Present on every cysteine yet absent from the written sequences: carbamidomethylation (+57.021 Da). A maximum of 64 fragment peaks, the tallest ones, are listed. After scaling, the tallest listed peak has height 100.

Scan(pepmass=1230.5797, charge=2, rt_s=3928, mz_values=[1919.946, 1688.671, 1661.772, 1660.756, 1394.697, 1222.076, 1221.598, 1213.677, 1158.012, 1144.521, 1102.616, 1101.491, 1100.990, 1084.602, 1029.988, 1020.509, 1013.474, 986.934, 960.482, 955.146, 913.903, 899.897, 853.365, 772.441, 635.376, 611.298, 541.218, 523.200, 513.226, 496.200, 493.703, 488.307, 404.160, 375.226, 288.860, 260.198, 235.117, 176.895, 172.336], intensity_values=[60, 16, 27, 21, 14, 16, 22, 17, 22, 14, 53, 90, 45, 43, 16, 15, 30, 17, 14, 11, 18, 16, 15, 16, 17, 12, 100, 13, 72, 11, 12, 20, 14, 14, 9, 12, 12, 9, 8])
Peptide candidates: {"SGMQHPGSAGGVYETTQHFIDIK": "90%"}
Modified residues: none
Theoretical neutral mass: 2459.1540 Da
Error: -3.7 ppm
Bonds covered: 9 of 22
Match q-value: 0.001
Protein match: Protein ERGIC-53 (LMAN1, P49257)
Residues: 418-440
Observed mass: 2459.145 Da
Order taken from the database: S1-Q4, P6-A9, G10-V12, Y13-Q17, I22-K23
Peak labels:
* 260.198 = y2 +IK
* 375.226 = y3 +D
* 488.307 = y4 +I
* 635.376 = y5 +F
* 772.441 = y6 +H
* 1394.697 = y11
* 1919.946 = y18
* 960.482 = y18^2
* 404.160 = b4
* 541.218 = b5 +H
* 853.365 = b9
* 986.934 = b19^2
* 1100.990 = b21^2 +ID
* 1020.509 = y19-17^2
* 523.200 = b5-18
* 513.226 = a5
* 1221.598 = precursor-18^2
* 1222.076 = precursor-17^2
* 1101.491 = b21^2 iso1

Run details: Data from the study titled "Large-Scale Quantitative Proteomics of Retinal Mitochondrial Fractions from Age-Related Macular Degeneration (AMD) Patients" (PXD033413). Biological source: Homo sapiens. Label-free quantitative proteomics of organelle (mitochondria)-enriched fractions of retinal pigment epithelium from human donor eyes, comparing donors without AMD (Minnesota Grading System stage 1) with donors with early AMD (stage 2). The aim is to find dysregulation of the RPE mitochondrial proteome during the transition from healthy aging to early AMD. Proteins were proteolysed with trypsin. Source instrument: Orbitrap Fusion Lumos.